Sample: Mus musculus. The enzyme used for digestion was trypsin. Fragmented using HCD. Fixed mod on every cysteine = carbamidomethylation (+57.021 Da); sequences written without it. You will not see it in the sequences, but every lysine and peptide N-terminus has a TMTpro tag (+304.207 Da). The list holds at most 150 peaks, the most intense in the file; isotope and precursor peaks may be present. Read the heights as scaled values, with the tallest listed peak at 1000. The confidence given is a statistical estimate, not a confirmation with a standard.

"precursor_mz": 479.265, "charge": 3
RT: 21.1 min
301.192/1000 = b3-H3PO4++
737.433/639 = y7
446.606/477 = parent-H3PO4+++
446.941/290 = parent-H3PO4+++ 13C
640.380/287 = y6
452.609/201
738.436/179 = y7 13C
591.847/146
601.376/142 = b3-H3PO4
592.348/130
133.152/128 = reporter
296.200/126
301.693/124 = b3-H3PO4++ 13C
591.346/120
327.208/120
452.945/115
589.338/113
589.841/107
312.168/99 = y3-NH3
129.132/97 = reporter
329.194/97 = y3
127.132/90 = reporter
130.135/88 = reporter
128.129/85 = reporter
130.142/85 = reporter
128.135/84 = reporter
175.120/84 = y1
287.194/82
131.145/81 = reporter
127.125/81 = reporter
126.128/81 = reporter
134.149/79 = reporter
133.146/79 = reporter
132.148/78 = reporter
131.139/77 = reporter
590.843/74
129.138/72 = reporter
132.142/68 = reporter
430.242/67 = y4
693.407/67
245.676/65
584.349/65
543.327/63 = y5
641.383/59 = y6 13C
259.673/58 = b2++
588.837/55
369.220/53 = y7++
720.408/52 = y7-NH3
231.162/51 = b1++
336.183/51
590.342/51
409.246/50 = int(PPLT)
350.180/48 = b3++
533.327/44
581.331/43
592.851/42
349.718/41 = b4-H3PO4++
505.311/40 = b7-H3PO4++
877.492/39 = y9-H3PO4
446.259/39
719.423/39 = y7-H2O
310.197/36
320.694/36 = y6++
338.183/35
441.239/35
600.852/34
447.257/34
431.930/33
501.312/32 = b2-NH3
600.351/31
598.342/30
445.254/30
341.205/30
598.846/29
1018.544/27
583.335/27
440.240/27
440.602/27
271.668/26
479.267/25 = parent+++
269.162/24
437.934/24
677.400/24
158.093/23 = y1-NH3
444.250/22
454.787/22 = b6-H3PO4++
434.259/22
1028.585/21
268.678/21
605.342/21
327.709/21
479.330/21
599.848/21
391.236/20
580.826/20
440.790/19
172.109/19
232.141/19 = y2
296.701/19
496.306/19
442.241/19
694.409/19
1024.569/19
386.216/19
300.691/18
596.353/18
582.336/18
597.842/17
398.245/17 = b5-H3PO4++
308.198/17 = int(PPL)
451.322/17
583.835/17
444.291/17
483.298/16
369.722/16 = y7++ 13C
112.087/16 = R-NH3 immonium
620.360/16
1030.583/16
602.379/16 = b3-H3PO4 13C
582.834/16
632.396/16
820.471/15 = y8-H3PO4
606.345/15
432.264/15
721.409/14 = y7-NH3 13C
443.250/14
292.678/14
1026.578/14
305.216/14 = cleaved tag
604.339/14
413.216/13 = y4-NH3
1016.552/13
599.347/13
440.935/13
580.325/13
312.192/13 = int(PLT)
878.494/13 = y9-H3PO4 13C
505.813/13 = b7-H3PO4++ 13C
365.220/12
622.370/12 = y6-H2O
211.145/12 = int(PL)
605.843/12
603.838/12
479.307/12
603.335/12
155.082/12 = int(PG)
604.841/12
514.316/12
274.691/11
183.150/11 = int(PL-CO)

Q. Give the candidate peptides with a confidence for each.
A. RGT[+79.9663]PPLTPGR
How sure: almost certain

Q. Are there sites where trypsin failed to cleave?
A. Missed sites: 1, after R1.

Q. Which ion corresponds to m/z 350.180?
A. Peak m/z 350.180 -> b3++: the first 3 residues (RGT), charge 2+.

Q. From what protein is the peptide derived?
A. Potassium/sodium hyperpolarization-activated cyclic nucleotide-gated channel 4 (Hcn4, O70507), residues 1069 to 1078.

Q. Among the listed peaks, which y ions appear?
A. y1, y2, y3, y4, y5, y6 and y7.